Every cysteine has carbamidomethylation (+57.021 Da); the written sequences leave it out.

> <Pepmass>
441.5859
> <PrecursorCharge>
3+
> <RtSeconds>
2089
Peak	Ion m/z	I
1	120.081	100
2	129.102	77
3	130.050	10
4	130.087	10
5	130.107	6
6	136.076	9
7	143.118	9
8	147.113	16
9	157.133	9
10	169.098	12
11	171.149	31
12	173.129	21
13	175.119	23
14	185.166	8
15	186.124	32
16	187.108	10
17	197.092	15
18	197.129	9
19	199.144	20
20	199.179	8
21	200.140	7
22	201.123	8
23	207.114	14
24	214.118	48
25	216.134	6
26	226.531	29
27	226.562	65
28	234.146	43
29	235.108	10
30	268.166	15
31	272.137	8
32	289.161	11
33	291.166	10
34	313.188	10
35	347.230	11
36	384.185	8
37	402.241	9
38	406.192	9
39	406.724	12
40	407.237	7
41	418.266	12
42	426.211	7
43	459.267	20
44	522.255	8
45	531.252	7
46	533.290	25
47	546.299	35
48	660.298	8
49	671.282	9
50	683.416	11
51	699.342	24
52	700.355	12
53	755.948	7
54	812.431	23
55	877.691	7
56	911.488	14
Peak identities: 147.11 is y1; 291.17 is y3; 406.19 is y4; 699.34 is y7; 812.43 is y8; 406.72 is y8^2+; 911.49 is y9; 214.12 is b2; 313.19 is b3; 129.10 is y1-H2O; 130.09 is y1-NH3; 187.11 is y2-NH3; 197.09 is b2-NH3; 186.12 is a2; 407.24 is internal-VIGH; 130.11 is y1-H2O 13C
Matches:
- VNVVVIGHVDSGK (prob. 0.99)
Modifications: none
Elemental formula: C58H99N17O18
Precursor error: +0.4 ppm
Bonds covered: 8 of 12
Neutral mass: 1321.736 Da
Cleavage: one end was not made by the enzyme
Order not shown by the fragments: V1-N2, G7-V9, S11-G12

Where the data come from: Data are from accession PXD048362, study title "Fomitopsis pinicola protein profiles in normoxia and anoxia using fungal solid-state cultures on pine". Sample origin: Fomitopsis pinicola. Proteins were subjected to digestion with trypsin. The experiment used Orbitrap Exploris 480 as its mass spectrometer.